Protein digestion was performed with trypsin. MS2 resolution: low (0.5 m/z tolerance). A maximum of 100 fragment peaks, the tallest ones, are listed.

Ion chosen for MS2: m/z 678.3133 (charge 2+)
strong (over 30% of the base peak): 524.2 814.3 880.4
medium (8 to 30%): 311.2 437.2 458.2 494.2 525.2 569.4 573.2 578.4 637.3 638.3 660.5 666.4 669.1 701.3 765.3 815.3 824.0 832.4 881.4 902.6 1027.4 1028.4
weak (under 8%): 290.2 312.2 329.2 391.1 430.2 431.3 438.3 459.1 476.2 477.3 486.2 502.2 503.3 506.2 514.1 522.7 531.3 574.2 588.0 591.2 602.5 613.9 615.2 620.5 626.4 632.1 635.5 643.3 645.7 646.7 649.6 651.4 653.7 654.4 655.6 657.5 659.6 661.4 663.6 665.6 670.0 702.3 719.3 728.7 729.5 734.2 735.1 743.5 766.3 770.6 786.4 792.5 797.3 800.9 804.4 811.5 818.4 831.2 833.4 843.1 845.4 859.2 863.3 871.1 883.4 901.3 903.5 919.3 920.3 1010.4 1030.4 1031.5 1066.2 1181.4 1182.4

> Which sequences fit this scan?
EAQFDQISFDR (prob. 99%)

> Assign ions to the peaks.
290.2 y2; 437.2 y3; 524.2 y4; 637.3 y5; 765.3 y6; 880.4 y7; 1027.4 y8; 578.4 y9^2; 329.2 b3; 476.2 b4; 591.2 b5; 719.3 b6; 832.4 b7; 919.3 b8; 1181.4 b10; 569.4 y9-H2O^2; 311.2 b3-H2O; 458.2 b4-H2O; 573.2 b5-H2O; 701.3 b6-H2O; 814.3 b7-H2O; 901.3 b8-H2O; 669.1 precursor-H2O^2; 438.3 y3+i; 525.2 y4+i; 638.3 y5+i; 766.3 y6+i; 833.4 b7+i; 881.4 y7+i; 920.3 b8+i; 1028.4 y8+i

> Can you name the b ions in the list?
b3, b4, b5, b6, b7, b8 and b10.

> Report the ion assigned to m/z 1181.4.
At m/z 1181.4: b10, corresponding to the first 10 residues (EAQFDQISFD), charge 1+.

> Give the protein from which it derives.
GPR158/179 extracellular domain-containing protein (CGI_10023194, K1QCR0), residues 443 to 453; it is shared, with other genes numbering 2.